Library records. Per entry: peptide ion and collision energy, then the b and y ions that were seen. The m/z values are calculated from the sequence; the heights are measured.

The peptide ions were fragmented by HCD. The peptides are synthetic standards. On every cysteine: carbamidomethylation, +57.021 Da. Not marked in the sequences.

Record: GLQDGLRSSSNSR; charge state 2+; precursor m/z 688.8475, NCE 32
<pre>
• 171.113 = 1 = b2
• 175.119 = 8 = y1
• 262.151 = 2 = y2
• 482.252 = 100 = y9 2+
• 539.765 = 1 = y10 2+
• 550.258 = 2 = y5
• 603.795 = 1 = y11 2+
• 637.290 = 10 = y6
• 740.405 = 3 = b7
• 1115.544 = 1 = b11
• 1202.576 = 4 = b12
</pre>

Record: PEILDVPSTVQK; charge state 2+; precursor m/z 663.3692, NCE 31
<pre>
• 147.113 = 12 = y1
• 227.103 = 100 = b2
• 275.171 = 10 = y2
• 340.187 = 58 = b3
• 374.240 = 5 = y3
• 453.271 = 9 = b4
• 475.287 = 5 = y4
• 562.320 = 3 = y5
• 568.298 = 23 = b5
• 659.372 = 74 = y6
• 667.366 = 9 = b6
• 758.441 = 25 = y7
• 873.468 = 37 = y8
• 952.499 = 1 = b9
• 986.552 = 38 = y9
• 1099.636 = 26 = y10
• 1228.678 = 7 = y11
</pre>

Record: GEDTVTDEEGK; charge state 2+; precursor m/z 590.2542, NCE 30
<pre>
• 187.071 = 36 = b2
• 204.134 = 10 = y2
• 302.098 = 15 = b3
• 333.177 = 8 = y3
• 403.146 = 18 = b4
• 462.219 = 12 = y4
• 577.246 = 14 = y5
• 678.294 = 100 = y6
• 777.362 = 36 = y7
• 878.410 = 21 = y8
• 993.437 = 43 = y9
</pre>

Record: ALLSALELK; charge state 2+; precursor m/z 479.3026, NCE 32
<pre>
• 147.113 = 9 = y1
• 185.128 = 100 = b2
• 260.197 = 38 = y2
• 298.213 = 6 = b3
• 385.245 = 8 = b4
• 387.242 = 3 = y7 2+
• 389.239 = 16 = y3
• 502.324 = 15 = y4
• 573.361 = 25 = y5
• 660.393 = 89 = y6
• 773.477 = 81 = y7
• 886.561 = 2 = y8
</pre>

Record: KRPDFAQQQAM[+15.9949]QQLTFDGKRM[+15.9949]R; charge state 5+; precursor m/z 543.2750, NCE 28
<pre>
• 175.119 = 12 = y1
• 324.507 = 8 = b8 3+
• 332.190 = 21 = y5 2+
• 358.198 = 4 = b6 2+
• 367.193 = 8 = b9 3+
• 390.872 = 8 = b10 3+
• 422.227 = 21 = b7 2+
• 439.884 = 8 = b11 3+
• 463.237 = 12 = y7 2+
• 482.570 = 12 = b12 3+
• 486.257 = 17 = b8 2+
• 513.761 = 71 = y8 2+
• 514.922 = 4 = y12 3+
• 525.256 = 17 = b13 3+
• 550.286 = 38 = b9 2+
• 570.303 = 100 = y9 2+
• 585.804 = 50 = b10 2+
• 634.332 = 46 = y10 2+
• 644.352 = 4 = b5
• 659.322 = 29 = b11 2+
• 690.339 = 12 = y17 3+
• 698.362 = 29 = y11 2+
• 715.389 = 8 = b6
• 723.351 = 17 = b12 2+
• 771.879 = 8 = y12 2+
• 787.381 = 17 = b13 2+
• 843.447 = 8 = b7
</pre>

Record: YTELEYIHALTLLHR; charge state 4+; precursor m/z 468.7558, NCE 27
<pre>
• 156.593 = 3 = y2 2+
• 175.119 = 17 = y1
• 213.135 = 8 = y3 2+
• 265.118 = 33 = b2
• 269.677 = 4 = y4 2+
• 312.178 = 33 = y2
• 320.200 = 9 = y5 2+
• 320.863 = 6 = y8 3+
• 394.161 = 3 = b3
• 412.261 = 9 = y7 2+
• 412.912 = 10 = y10 3+
• 425.262 = 39 = y3
• 480.791 = 60 = y8 2+
• 493.621 = 17 = y12 3+
• 507.245 = 3 = b4
• 536.635 = 3 = y13 3+
• 537.333 = 27 = y9 2+
• 538.346 = 25 = y4
• 570.318 = 8 = y14 3+
• 618.864 = 59 = y10 2+
• 639.394 = 31 = y5
• 683.385 = 82 = y11 2+
• 739.928 = 100 = y12 2+
• 752.478 = 18 = y6
• 804.449 = 14 = y13 2+
• 823.515 = 20 = y7
• 960.574 = 9 = y8
</pre>

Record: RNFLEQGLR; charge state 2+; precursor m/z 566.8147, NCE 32
<pre>
• 175.119 = 100 = y1
• 345.224 = 5 = y3
• 473.283 = 33 = y4
• 531.304 = 14 = b4
• 602.326 = 10 = y5
• 660.346 = 33 = b5
• 715.410 = 14 = y6
• 788.405 = 10 = b6
• 845.426 = 33 = b7
• 862.478 = 19 = y7
• 958.510 = 24 = b8
• 976.521 = 43 = y8
</pre>

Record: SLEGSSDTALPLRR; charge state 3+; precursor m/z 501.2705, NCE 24
<pre>
• 175.119 = 1 = y1
• 201.123 = 18 = b2
• 330.166 = 2 = b3
• 413.767 = 5 = y7 2+
• 471.280 = 2 = y8 2+
• 474.219 = 1 = b5
• 514.796 = 3 = y9 2+
• 558.312 = 5 = y10 2+
• 586.823 = 44 = y11 2+
• 651.344 = 100 = y12 2+
• 826.526 = 3 = y7
</pre>

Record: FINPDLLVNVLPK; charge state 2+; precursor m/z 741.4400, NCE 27
<pre>
• 147.113 = 4 = y1
• 244.166 = 70 = y2
• 261.160 = 55 = b2
• 357.250 = 16 = y3
• 375.203 = 50 = b3
• 456.318 = 2 = y4
• 554.342 = 25 = y10 2+
• 570.361 = 12 = y5
• 587.282 = 2 = b5
• 611.364 = 29 = y11 2+
• 669.429 = 17 = y6
• 700.366 = 4 = b6
• 782.513 = 14 = y7
• 813.451 = 3 = b7
• 895.598 = 10 = y8
• 912.519 = 3 = b8
• 1010.624 = 8 = y9
• 1107.677 = 100 = y10
• 1125.630 = 6 = b10
• 1221.720 = 50 = y11
• 1238.714 = 4 = b11
• 1334.804 = 1 = y12
</pre>

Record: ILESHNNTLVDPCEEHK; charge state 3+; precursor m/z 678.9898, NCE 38
<pre>
• 147.113 = 11 = y1
• 227.175 = 20 = b2
• 284.172 = 32 = y2
• 400.174 = 25 = y6 2+
• 404.701 = 3 = b7 2+
• 413.214 = 10 = y3
• 455.225 = 6 = b8 2+
• 457.687 = 3 = y7 2+
• 542.257 = 10 = y4
• 580.309 = 8 = b5
• 694.352 = 8 = b6
• 702.288 = 23 = y5
• 796.860 = 2 = y13 2+
• 799.340 = 100 = y6
• 808.395 = 13 = b7
• 909.442 = 26 = b8
• 914.367 = 16 = y7
• 1013.436 = 17 = y8
• 1022.527 = 7 = b9
• 1126.520 = 2 = y9
</pre>

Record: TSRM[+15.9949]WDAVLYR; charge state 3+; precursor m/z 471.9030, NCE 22
<pre>
• 175.119 = 3 = y1
• 189.087 = 3 = b2
• 226.137 = 7 = y3 2+
• 275.671 = 11 = y4 2+
• 311.190 = 3 = y5 2+
• 338.182 = 25 = y2
• 339.655 = 7 = b5 2+
• 397.169 = 62 = b6 2+
• 432.687 = 37 = b7 2+
• 451.266 = 100 = y3
• 482.221 = 14 = b8 2+
• 492.223 = 3 = b4
• 538.763 = 2 = b9 2+
• 550.335 = 39 = y4
• 613.311 = 9 = y9 2+
• 621.372 = 35 = y5
• 656.827 = 10 = y10 2+
• 678.303 = 3 = b5
• 736.399 = 7 = y6
• 793.330 = 7 = b6
• 864.367 = 19 = b7
• 963.435 = 4 = b8
</pre>

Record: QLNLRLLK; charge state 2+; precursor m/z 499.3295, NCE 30
<pre>
• 147.113 = 53 = y1
• 242.150 = 15 = b2
• 260.197 = 16 = y2
• 356.193 = 4 = b3
• 369.735 = 7 = b6 2+
• 373.281 = 7 = y3
• 378.758 = 9 = y6 2+
• 426.277 = 35 = b7 2+
• 435.300 = 7 = y7 2+
• 529.382 = 15 = y4
• 625.378 = 5 = b5
• 642.466 = 16 = y5
• 738.462 = 15 = b6
• 756.509 = 100 = y6
• 851.546 = 29 = b7
• 869.593 = 22 = y7
</pre>

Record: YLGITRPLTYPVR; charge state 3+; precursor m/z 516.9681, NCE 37
<pre>
• 175.119 = 18 = y1
• 277.155 = 5 = b2
• 334.176 = 2 = b3
• 371.240 = 4 = y3
• 423.248 = 2 = y7 2+
• 501.298 = 1 = y8 2+
• 534.303 = 3 = y4
• 551.822 = 6 = y9 2+
• 608.364 = 4 = y10 2+
• 635.351 = 4 = y5
• 636.875 = 100 = y11 2+
• 693.417 = 22 = y12 2+
• 748.435 = 2 = y6
• 845.488 = 18 = y7
</pre>

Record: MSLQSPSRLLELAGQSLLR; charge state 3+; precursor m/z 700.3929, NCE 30
<pre>
• 175.119 = 6 = y1
• 219.080 = 12 = b2
• 288.203 = 2 = y2
• 332.164 = 4 = b3
• 401.287 = 1 = y3
• 429.264 = 2 = y8 2+
• 444.224 = 4 = b8 2+
• 460.222 = 4 = b4
• 488.319 = 7 = y4
• 500.766 = 5 = b9 2+
• 616.378 = 5 = y5
• 621.829 = 8 = b11 2+
• 673.399 = 46 = y6
• 728.436 = 3 = y13 2+
• 744.436 = 31 = y7
• 776.962 = 62 = y14 2+
• 820.478 = 100 = y15 2+
• 857.520 = 17 = y8
• 884.507 = 68 = y16 2+
• 887.440 = 1 = b8
• 941.049 = 29 = y17 2+
• 984.565 = 36 = y18 2+
• 986.563 = 16 = y9
• 1000.524 = 3 = b9
• 1113.609 = 2 = b10
• 1242.651 = 9 = b11
</pre>